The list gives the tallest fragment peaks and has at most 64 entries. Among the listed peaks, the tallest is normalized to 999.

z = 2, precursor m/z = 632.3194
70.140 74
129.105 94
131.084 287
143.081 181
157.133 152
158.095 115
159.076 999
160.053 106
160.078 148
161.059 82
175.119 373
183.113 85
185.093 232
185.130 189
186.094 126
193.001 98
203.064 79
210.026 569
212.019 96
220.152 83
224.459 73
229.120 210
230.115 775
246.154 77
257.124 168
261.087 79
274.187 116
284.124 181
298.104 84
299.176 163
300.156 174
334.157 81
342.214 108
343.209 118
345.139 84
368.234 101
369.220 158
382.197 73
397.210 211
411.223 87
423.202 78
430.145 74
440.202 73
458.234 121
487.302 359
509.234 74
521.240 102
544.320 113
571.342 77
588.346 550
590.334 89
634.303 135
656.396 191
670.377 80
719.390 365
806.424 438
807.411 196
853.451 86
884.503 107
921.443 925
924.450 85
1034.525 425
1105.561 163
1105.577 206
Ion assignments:
159.076: b2
921.443: y9
230.115: b3
588.346: y6
806.424: y8
1034.525: y10
175.119: y1
719.390: y7
487.302: y5
229.120: int LD
185.130: int AL
143.081: int AA
300.156: int ALD
1105.561: y11
157.133: int AL-CO
160.078: b2 isotope
158.095: y1-NH3
342.214: y3-NH3
246.154: y2
Top candidate: SAALDSMTGALAR, firm, 99%
Monoisotopic mass: 1262.6289 Da | Precursor mass error: -3.7 ppm | Bond coverage: 9 of 12 | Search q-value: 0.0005 | Protein's organism: Chlamydomonas reinhardtii | Observed mass: 1262.624 Da | Stretches of unproven order: S1-A2, G9-L11

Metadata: Material from Chlamydomonas reinhardtii was analysed. The study examines how the green alga Chlamydomonas reinhardtii adapts to moderate salt stress, which raises neutral lipid content without slowing growth. Exponential-phase cultures were given 0.1 M NaCl or plain TAP medium for 24 hours, and the nuclear proteome was compared in three biological replicates per condition. The sample: strain: CC-503 cw92 mt+; material: cells; extract: nuclear proteins; medium: TAP medium; time: 24 h. Proteins were proteolysed with trypsin. The instrument was maXis.